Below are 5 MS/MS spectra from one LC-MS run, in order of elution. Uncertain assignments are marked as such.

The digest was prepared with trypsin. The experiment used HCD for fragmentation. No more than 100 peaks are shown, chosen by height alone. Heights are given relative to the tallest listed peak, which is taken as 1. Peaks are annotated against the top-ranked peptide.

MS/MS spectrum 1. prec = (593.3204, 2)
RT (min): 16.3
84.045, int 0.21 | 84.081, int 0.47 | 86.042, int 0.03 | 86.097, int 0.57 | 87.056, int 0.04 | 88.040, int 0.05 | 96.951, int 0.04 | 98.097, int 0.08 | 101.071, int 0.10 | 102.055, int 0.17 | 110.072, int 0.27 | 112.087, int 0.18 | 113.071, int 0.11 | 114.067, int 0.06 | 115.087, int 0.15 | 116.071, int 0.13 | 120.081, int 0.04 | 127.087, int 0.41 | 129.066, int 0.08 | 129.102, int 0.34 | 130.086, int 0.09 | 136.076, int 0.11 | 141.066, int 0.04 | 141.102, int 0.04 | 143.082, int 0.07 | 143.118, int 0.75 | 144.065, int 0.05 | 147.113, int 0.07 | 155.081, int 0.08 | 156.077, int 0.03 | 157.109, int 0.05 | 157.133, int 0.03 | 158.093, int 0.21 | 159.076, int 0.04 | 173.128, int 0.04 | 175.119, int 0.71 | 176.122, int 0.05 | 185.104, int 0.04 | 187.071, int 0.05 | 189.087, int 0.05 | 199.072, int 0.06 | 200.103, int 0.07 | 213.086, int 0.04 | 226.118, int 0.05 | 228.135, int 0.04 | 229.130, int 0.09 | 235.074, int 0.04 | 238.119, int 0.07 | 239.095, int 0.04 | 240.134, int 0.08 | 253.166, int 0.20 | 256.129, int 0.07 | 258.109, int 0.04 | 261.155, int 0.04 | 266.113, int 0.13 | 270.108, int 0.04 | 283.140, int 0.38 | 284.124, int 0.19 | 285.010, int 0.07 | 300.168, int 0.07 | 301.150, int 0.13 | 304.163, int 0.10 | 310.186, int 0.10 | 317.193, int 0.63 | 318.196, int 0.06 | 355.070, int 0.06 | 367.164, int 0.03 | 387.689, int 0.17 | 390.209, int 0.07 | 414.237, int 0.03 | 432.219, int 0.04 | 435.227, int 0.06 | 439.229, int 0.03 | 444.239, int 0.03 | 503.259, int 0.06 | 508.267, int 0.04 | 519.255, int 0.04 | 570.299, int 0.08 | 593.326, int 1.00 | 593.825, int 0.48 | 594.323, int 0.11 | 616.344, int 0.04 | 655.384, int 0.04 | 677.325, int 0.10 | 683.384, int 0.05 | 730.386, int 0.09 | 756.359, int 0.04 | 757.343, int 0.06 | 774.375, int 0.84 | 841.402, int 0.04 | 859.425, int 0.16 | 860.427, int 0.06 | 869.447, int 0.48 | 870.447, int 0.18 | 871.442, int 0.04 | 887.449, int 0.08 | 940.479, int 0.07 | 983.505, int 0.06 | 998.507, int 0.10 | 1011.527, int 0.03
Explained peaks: 143.12 is a1; 175.12 is y1; 317.19 is y3; 86.10 is imm L/I; 869.45 is b7; 84.05 is imm E-H2O; 158.09 is y1-NH3; 870.45 is b7 isotope; 112.09 is imm R-NH3; 102.06 is imm E; 859.43 is y8; 998.51 is y9-NH3; 310.19 is b2-NH3; 730.39 is y7; 229.13 is y2-NH3; 570.30 is b4; 940.48 is b8; 300.17 is y3-NH3; 860.43 is y8 isotope; 503.26 is y5; 435.23 is b7++; 318.20 is y3 isotope; 683.38 is b5; 88.04 is imm D; 176.12 is y1 isotope; 157.11 is y1-H2O; 87.06 is imm N; 655.38 is a5; 432.22 is y4; 258.11 is internal-ADA; 508.27 is y9++; 616.34 is y6; 1011.53 is b9; 439.23 is b3-NH3
Shortlist:
- (cam)-IRENIADAAR | likely

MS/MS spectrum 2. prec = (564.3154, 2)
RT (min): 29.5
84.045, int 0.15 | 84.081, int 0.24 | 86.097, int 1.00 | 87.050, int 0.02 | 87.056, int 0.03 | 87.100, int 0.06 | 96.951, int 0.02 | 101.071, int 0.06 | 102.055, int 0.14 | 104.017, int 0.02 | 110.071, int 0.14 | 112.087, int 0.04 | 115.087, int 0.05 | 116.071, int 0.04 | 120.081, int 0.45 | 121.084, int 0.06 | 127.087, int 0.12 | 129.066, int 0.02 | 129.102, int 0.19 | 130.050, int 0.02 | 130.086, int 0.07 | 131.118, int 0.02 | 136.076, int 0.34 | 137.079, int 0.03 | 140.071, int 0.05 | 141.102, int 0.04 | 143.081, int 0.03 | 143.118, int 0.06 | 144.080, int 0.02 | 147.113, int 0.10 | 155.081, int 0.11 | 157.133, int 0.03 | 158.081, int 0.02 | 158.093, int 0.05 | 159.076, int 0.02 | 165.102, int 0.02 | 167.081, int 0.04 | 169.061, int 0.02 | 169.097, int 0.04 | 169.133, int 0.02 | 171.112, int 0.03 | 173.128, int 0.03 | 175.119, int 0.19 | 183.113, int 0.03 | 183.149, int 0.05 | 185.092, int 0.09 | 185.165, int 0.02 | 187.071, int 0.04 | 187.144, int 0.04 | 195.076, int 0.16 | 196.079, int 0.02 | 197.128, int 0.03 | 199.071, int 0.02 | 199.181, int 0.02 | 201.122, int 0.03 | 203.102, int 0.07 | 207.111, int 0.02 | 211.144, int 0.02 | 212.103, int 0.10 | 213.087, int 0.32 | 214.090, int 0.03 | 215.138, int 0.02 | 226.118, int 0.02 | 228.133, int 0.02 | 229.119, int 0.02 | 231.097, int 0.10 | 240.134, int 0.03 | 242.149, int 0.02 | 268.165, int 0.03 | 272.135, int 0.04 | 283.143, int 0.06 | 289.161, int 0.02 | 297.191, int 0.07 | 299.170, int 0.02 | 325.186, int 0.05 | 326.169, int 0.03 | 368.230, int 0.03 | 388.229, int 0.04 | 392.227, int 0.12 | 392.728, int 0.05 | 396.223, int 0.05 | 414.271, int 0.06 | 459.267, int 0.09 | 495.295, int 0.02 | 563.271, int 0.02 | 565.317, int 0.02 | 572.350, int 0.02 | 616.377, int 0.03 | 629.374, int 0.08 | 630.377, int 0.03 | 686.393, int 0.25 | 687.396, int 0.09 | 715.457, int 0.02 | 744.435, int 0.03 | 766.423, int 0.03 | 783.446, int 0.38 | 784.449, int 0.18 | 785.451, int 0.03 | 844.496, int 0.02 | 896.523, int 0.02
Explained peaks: 86.10 is imm L/I; 783.45 is y8; 213.09 is b2-H2O; 686.39 is y7; 175.12 is y1; 784.45 is y8 isotope; 84.05 is imm E-H2O; 102.06 is a1; 127.09 is internal-PG-CO; 392.23 is y8++; 155.08 is internal-PG; 231.10 is b2; 212.10 is internal-PGG; 459.27 is y4; 687.40 is y7 isotope; 629.37 is y6; 203.10 is a2; 87.10 is imm L/I isotope; 143.12 is internal-GL-CO; 392.73 is y8++ isotope; 158.09 is y1-NH3; 325.19 is internal-LPGG; 183.15 is internal-LP-CO; 396.22 is internal-PGGLA; 187.14 is internal-TL-CO; 112.09 is imm R-NH3; 272.14 is y2-NH3; 388.23 is y3; 785.45 is y8 2nd isotope; 766.42 is y8-NH3; 214.09 is b2-H2O isotope; 197.13 is internal-TL-H2O; 87.06 is imm N; 326.17 is b3-H2O; 268.17 is internal-LPG; 171.11 is internal-GL; 630.38 is y6 isotope; 289.16 is y2; 215.14 is internal-TL; 242.15 is internal-GLA; 572.35 is y5; 228.13 is internal-GGL; 211.14 is internal-LP; 896.52 is y9; 299.17 is internal-GGLA; 495.30 is internal-PGGLAV
Shortlist:
- ETLPGGLAVNR selected as M+1 | near certain

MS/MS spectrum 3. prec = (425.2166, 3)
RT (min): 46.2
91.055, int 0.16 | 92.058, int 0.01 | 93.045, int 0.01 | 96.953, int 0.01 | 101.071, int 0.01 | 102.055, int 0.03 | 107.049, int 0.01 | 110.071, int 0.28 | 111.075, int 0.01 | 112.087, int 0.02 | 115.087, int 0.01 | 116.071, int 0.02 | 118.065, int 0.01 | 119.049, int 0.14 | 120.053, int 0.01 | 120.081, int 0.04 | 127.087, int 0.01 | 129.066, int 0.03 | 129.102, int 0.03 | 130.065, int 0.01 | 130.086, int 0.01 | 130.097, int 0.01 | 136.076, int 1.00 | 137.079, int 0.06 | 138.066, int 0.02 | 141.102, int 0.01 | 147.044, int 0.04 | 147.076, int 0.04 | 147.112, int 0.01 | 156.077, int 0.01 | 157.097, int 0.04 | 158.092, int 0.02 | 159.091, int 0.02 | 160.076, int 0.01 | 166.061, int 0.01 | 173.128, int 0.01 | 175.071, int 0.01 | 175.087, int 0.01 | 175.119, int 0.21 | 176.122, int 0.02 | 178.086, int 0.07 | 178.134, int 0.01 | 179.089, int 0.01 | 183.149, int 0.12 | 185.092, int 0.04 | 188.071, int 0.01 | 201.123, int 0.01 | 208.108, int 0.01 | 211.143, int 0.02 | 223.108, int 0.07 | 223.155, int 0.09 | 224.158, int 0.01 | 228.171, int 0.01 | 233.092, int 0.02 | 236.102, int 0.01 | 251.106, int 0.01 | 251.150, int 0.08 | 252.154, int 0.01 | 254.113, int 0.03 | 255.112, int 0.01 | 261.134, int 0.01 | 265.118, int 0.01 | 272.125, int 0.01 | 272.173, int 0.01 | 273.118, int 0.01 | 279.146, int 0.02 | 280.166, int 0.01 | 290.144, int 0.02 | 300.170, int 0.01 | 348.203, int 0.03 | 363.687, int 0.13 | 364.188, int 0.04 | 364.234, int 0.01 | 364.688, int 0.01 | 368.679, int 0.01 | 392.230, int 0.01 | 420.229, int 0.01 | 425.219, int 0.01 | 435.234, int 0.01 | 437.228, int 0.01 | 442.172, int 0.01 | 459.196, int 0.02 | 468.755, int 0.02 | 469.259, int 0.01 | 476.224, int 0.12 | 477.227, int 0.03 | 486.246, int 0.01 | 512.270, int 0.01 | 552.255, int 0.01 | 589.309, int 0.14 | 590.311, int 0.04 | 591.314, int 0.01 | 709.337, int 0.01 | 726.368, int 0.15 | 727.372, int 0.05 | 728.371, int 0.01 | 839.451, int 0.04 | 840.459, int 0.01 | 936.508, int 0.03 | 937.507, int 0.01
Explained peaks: 136.08 is imm Y; 110.07 is imm H; 175.12 is y1; 726.37 is y5; 589.31 is y4; 363.69 is y5++; 476.22 is y3; 183.15 is internal-PI-CO; 223.16 is internal-IH-CO; 251.15 is internal-IH; 223.11 is a2; 137.08 is imm Y isotope; 727.37 is y5 isotope; 147.08 is internal-SS-CO; 157.10 is internal-SP-CO; 839.45 is y6; 185.09 is internal-SP; 590.31 is y4 isotope; 364.19 is y5++ isotope; 254.11 is internal-SSP-H2O; 348.20 is internal-PIH; 936.51 is y7; 477.23 is y3 isotope; 112.09 is imm R-NH3; 290.14 is y2; 159.09 is imm W; 158.09 is y1-NH3; 459.20 is y3-NH3; 176.12 is y1 isotope; 468.76 is y7++; 211.14 is internal-PI; 233.09 is b2-H2O; 273.12 is y2-NH3; 840.46 is y6 isotope; 175.07 is internal-SS; 937.51 is y7 isotope; 111.08 is imm H isotope; 420.23 is y6++; 364.23 is internal-IHI; 272.17 is internal-IW-CO; 709.34 is y5-NH3; 251.11 is b2; 364.69 is y5++ 2nd isotope; 252.15 is internal-IH isotope; 224.16 is internal-IH-CO isotope; 552.26 is internal-HIWD; 469.26 is y7++ isotope; 300.17 is internal-IW; 435.23 is internal-SPIH; 728.37 is y5 2nd isotope; 591.31 is y4 2nd isotope; 272.13 is internal-SSP; 437.23 is internal-HIW; 512.27 is y8++
Shortlist:
- YSSPIHIWDR | near certain

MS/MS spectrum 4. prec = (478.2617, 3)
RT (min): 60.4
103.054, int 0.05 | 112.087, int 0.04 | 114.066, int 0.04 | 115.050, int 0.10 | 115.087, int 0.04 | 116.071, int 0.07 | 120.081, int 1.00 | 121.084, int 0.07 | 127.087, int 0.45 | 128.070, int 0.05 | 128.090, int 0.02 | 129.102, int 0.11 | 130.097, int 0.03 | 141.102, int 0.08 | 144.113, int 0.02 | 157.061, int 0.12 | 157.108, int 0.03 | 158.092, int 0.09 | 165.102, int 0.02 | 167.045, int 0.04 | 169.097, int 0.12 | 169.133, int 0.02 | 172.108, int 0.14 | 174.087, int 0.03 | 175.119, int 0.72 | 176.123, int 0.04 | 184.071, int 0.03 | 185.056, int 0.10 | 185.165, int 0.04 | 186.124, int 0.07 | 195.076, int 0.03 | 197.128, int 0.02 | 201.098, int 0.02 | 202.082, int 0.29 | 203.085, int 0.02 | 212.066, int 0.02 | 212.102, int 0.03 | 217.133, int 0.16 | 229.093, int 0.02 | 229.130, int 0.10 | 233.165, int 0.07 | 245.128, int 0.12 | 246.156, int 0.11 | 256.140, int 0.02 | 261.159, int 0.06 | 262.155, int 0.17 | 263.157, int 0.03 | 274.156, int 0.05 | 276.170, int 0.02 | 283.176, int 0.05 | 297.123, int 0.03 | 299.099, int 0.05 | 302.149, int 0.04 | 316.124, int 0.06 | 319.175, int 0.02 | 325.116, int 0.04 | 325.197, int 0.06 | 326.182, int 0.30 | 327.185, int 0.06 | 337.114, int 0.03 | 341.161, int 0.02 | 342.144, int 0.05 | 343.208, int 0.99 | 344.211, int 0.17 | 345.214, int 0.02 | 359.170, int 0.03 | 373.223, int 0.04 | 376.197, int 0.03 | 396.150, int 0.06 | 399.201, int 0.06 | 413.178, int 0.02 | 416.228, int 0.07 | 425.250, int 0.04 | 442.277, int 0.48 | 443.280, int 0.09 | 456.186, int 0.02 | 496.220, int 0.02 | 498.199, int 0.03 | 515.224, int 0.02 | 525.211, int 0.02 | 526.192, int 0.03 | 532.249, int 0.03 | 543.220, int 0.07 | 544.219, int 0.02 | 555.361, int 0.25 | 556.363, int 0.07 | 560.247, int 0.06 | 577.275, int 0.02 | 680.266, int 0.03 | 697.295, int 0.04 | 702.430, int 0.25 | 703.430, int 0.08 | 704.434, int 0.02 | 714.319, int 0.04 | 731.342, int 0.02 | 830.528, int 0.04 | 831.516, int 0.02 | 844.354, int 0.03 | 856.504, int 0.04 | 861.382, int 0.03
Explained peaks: none made
Shortlist: not identified

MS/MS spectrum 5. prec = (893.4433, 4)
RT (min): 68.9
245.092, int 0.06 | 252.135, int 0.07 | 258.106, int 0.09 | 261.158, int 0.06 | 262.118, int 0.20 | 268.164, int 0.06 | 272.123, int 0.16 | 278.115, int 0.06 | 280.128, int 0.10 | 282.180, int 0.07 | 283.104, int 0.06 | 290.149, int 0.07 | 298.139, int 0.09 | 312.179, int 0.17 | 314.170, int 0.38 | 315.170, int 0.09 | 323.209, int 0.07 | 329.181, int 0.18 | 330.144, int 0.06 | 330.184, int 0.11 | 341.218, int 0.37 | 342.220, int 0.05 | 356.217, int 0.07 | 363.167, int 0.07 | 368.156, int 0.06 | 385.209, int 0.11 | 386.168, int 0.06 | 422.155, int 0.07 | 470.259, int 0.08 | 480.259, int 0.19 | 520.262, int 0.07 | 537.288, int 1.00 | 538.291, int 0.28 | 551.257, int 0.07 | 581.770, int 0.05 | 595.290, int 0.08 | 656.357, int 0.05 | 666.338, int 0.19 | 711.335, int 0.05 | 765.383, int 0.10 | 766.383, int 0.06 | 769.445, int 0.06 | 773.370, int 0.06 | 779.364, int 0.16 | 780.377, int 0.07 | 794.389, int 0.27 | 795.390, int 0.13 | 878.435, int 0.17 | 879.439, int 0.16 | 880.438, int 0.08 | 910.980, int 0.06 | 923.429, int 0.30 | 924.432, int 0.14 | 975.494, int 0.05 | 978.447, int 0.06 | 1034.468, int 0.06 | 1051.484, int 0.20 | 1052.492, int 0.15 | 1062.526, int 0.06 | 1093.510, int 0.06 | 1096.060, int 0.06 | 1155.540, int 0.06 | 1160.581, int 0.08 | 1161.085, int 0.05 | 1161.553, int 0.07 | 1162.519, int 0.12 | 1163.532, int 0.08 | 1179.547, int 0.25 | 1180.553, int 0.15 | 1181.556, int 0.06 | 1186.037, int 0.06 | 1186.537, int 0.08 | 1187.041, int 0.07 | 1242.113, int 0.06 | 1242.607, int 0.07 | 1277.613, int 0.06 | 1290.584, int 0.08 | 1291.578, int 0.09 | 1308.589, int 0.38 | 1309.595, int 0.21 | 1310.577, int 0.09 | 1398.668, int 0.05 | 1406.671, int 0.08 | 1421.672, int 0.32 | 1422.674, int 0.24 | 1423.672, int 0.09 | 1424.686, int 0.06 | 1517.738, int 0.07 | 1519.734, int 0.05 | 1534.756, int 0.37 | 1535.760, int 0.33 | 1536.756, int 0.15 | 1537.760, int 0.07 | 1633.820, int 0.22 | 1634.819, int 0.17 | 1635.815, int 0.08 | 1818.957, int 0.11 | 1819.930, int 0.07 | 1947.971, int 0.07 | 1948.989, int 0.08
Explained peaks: 537.29 is y4; 314.17 is internal-LEA; 1308.59 is y10; 1534.76 is y12; 341.22 is b3; 1535.76 is y12 isotope; 1421.67 is y11; 923.43 is y7; 538.29 is y4 isotope; 794.39 is y6; 1179.55 is y9; 1422.67 is y11 isotope; 1633.82 is y13; 1309.60 is y10 isotope; 1051.48 is y8; 262.12 is internal-FN; 666.34 is y5; 1634.82 is y13 isotope; 312.18 is y2; 272.12 is internal-EAA; 1052.49 is y8 isotope; 1536.76 is y12 2nd isotope; 1180.55 is y9 isotope; 924.43 is y7 isotope; 795.39 is y6 isotope; 1162.52 is y9-NH3; 385.21 is internal-LEAA; 258.11 is internal-EQ; 1423.67 is y11 2nd isotope; 1291.58 is y10-NH3; 1163.53 is y9-NH3 isotope; 1635.82 is y13 2nd isotope; 1290.58 is y10-H2O; 470.26 is b4; 1406.67 is y22++; 520.26 is y4-NH3; 422.16 is internal-YEE; 1161.55 is y9-H2O; 290.15 is internal-AAF; 363.17 is internal-FNT; 1517.74 is b25++; 356.22 is internal-ILE; 1242.61 is y19++ isotope; 1537.76 is y12 3rd isotope; 323.21 is b3-H2O; 1819.93 is y14; 1242.11 is y19++; 278.12 is internal-NY; 1181.56 is y9 2nd isotope; 1034.47 is y8-NH3; 386.17 is internal-EQQ; 1424.69 is y11 3rd isotope; 368.16 is internal-EQQ-H2O; 581.77 is y9-NH3++; 711.34 is y11++; 342.22 is b3 isotope
Shortlist:
- NILEAAFNTNYEEIEK(cm)VLLEQQEQEPQHR | likely